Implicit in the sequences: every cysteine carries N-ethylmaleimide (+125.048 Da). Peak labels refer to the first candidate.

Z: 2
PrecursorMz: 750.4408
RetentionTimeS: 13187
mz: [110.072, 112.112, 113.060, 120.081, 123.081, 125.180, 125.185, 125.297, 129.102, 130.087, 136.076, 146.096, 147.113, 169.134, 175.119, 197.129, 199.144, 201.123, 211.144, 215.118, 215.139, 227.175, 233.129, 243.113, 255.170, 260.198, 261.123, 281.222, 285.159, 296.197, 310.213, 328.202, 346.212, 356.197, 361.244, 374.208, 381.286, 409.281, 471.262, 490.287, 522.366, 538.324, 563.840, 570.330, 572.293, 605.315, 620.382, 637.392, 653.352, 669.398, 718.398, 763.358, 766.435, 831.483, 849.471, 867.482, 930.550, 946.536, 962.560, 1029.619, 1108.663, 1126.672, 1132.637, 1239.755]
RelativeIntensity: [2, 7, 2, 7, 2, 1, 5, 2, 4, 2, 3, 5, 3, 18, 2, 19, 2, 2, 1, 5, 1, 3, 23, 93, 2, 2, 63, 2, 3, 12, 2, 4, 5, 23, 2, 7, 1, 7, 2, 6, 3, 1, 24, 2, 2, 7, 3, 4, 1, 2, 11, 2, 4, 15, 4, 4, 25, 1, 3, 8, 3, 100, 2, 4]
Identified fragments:
ion	m/z
y1 +K	147.11
y2 +L	260.20
y3 +T	361.24
y4 +E	490.29
y5 +D	605.32
y6 +L	718.40
y7 +L	831.48
y8 +V	930.55
y9 +V	1029.62
y10 +P	1126.67
y10^2	563.84
y11 +I	1239.76
y11^2	620.38
b2 +[Delta:H(2)C(2)]-FS	261.12
b3 +I	374.21
b4 +P	471.26
b5 +V	570.33
b6 +V	669.40
y1-H2O	129.10
y1-NH3	130.09
y10-H2O	1108.66
b2-H2O	243.11
b3-H2O	356.20
a1	146.10
a2	233.13
a3	346.21
internal PV-CO	169.13
internal PV	197.13
internal VV	199.14
internal SI	201.12
internal IP	211.14
internal TL	215.14
internal LL	227.18
internal PVV	296.20
internal IPV	310.21
internal IPVV	409.28
internal PVVLL	522.37
internal PVVLLD	637.39
immonium F	120.08
Possible sequences: {"[Delta:H(2)C(2)]-FSIPVVLLDETLK": "80%", "something else": "20%"}
Observed mass: 1498.867 Da

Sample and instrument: Source organism: Drosophila melanogaster. Recorded for this sample: strain: S2R+; material: cells; genotype: control knockdown (lacZ dsRNA). enzyme=trypsin. Precursors were fragmented using HCD; instrument: Q Exactive Plus.